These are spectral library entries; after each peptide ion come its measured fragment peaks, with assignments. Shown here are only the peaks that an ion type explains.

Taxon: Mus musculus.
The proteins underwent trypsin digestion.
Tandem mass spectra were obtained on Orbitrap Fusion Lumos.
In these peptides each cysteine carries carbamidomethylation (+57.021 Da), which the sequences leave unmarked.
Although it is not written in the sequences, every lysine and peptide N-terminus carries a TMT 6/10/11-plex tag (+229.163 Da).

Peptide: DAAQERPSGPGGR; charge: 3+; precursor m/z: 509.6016
158.093 37 y1-NH3
175.119 100 y1
212.103 49 int GPG
230.171 49 cleaved tag
269.125 71 int GPGG
317.203 25 a1
345.198 44 b1
416.234 30 b2
443.237 18 y5
450.741 20 b6++
487.272 41 b3
530.269 23 y6
571.294 33 b9++
591.803 44 y12++
615.331 29 b4
627.322 92 y7
744.372 18 b5
Certainty: 0.99